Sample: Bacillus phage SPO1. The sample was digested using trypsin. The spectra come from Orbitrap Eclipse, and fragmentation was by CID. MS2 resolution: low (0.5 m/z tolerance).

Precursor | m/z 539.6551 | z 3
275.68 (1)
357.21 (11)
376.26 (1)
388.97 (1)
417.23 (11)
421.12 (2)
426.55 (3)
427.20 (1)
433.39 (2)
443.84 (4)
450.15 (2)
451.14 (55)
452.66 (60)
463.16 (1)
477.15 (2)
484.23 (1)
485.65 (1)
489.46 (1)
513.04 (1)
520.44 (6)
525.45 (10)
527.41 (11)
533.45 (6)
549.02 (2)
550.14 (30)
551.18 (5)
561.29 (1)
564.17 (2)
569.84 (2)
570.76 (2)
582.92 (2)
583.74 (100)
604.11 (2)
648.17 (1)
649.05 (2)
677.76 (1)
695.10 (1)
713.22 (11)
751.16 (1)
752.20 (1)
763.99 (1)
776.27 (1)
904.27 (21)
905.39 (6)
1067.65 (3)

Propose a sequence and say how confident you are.
(+304.21)-TLEQGAYVK(+304.21)
Match confidence: 0.99
Not ruled out: nothing close

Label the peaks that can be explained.
* 451.14 = y1
* 550.14 = y2
* 713.22 = y3
* 357.21 = y3 2+
* 421.12 = y5 2+
* 776.27 = b4
* 417.23 = b5 2+
* 904.27 = b6
* 452.66 = b6 2+
* 583.74 = b8 2+
* 525.45 = b7-H2O 2+ or b7-NH3 2+
* 533.45 = precursor-H2O 3+
* 551.18 = y2 13C
* 905.39 = b6 13C

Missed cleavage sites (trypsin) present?
None were missed.

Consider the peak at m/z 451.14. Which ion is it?
The ion y1 accounts for m/z 451.14: the last residue (K), charge 1+.

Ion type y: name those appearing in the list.
y1, y2, y3 and y5.

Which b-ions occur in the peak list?
b4, b5, b6 and b8.